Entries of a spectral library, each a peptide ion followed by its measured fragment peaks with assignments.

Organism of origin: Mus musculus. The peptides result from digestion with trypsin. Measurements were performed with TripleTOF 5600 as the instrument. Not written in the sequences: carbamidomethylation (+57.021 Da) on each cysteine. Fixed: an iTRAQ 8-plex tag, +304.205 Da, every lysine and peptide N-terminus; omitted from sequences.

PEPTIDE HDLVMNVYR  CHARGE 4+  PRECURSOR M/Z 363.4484
<peaks>
1. (104.054,77) M immonium
2. (110.072,500) H immonium
3. (136.076,323) Y immonium
4. (141.103,141)
5. (143.100,145)
6. (145.110,96)
7. (147.108,75)
8. (153.109,263)
9. (153.120,52)
10. (158.081,96)
11. (158.092,123) y1-NH3+
12. (160.088,460)
13. (161.110,77)
14. (162.093,253)
15. (166.100,70)
16. (169.096,125)
17. (171.058,59)
18. (172.123,127)
19. (175.120,353) y1+
20. (181.107,59)
21. (188.150,95)
22. (197.091,60)
23. (201.124,88)
24. (201.184,199)
25. (203.185,135)
26. (206.094,89)
27. (219.196,132)
28. (221.196,67)
29. (221.654,59)
30. (243.161,94)
31. (253.096,98)
32. (253.148,48)
33. (270.150,100) b2-H2O++
34. (300.140,55)
35. (305.214,137) tag ion
36. (313.203,52)
37. (317.199,70)
38. (321.158,104) y2-NH3+
39. (332.159,62)
40. (338.184,452) y2+
41. (345.251,51)
42. (376.240,59)
43. (414.276,70) a1+
44. (414.284,75)
45. (433.267,152)
46. (437.247,100) y3+
47. (442.264,227)
48. (442.269,123) b1+
49. (451.312,133)
50. (529.303,54) a2+
51. (534.272,159) y4-NH3+
52. (546.361,71)
53. (548.360,70)
54. (548.370,78)
55. (551.295,138) y4+
56. (557.296,1000)
57. (557.298,433) b2+
58. (642.394,122) a3+
59. (665.309,73) y5-NH3+
60. (670.378,129)
61. (670.383,322) b3+
62. (741.454,66) a4+
63. (769.444,56)
64. (769.450,53) b4+
</peaks>
Reliability: 0.99

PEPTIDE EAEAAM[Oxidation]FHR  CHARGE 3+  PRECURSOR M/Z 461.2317
<peaks>
1. (101.072,35)
2. (110.072,57) H immonium
3. (128.061,36)
4. (138.062,35)
5. (139.087,41)
6. (141.092,64)
7. (141.103,35)
8. (143.100,87)
9. (145.098,48)
10. (147.110,67)
11. (153.108,94)
12. (155.084,38)
13. (157.098,80)
14. (158.082,128)
15. (160.087,1000)
16. (161.111,74)
17. (162.095,381)
18. (163.107,38)
19. (165.119,38)
20. (166.101,71)
21. (171.059,83)
22. (171.105,35)
23. (174.105,63)
24. (175.118,103) y1+
25. (176.110,38)
26. (177.116,32)
27. (185.084,70)
28. (201.104,38)
29. (201.181,108)
30. (203.184,58)
31. (205.191,32)
32. (219.194,93)
33. (221.193,63)
34. (242.142,83)
35. (285.134,42)
36. (291.142,38)
37. (305.210,59) tag ion
38. (312.182,35) y2+
39. (317.200,176)
40. (320.197,79)
41. (376.245,35)
42. (406.254,35) a1+
43. (431.311,38)
44. (434.253,275) b1+
45. (451.318,96)
46. (459.241,77) y3+
47. (482.235,52)
48. (505.291,198) b2+
49. (542.290,70)
50. (548.368,54)
51. (562.365,37)
52. (588.308,32)
53. (603.358,33)
54. (606.333,39) a3+
55. (613.319,114) y5-CH4SO+
56. (634.333,112) b3+
57. (684.354,82) y6-CH4SO+
58. (684.372,73)
59. (705.367,43) b4+
60. (720.371,39)
61. (720.471,35)
62. (746.445,32)
63. (748.361,41) y6+
64. (762.404,60)
</peaks>
Reliability: 0.99

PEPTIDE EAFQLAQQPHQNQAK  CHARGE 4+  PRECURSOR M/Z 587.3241
<peaks>
1. (101.072,91)
2. (110.073,157) H immonium
3. (139.088,60)
4. (141.094,86)
5. (141.103,70)
6. (143.102,114)
7. (145.102,151)
8. (147.110,136)
9. (157.097,58)
10. (158.084,88)
11. (159.105,134)
12. (160.087,569)
13. (161.113,73)
14. (162.095,252)
15. (166.064,61)
16. (166.101,76)
17. (174.132,70)
18. (175.120,88)
19. (191.119,68)
20. (200.107,70)
21. (201.182,295)
22. (203.183,139)
23. (205.191,88)
24. (219.192,207)
25. (221.193,108)
26. (223.202,58)
27. (233.135,75)
28. (235.120,245) PH internal
29. (239.114,72)
30. (266.127,60)
31. (276.137,60)
32. (305.211,131) tag ion
33. (321.204,78)
34. (323.218,60)
35. (363.177,90) QPH internal
36. (406.258,79) a1+
37. (434.252,719) b1+
38. (451.298,61)
39. (451.318,214) y1+
40. (477.294,133) a2+
41. (505.287,1000) b2+
42. (505.313,106)
43. (506.307,112)
44. (520.283,96)
45. (522.358,151) y2+
46. (624.372,118) a3+
47. (633.376,75) y3-NH3+
48. (652.357,459) b3+
49. (652.390,71)
50. (669.380,88)
51. (752.411,96)
52. (764.459,113) y4+
53. (780.413,455) b4+
54. (781.433,58)
55. (875.497,110) b5-H2O+
56. (892.516,155) y5+
57. (893.499,67) b5+
58. (1029.550,70)
59. (1126.602,73)
60. (1126.625,143) y7+
61. (1126.631,146)
62. (1149.577,69)
63. (1453.774,90) y10+
64. (1566.838,68) y11+
</peaks>
Reliability: 0.99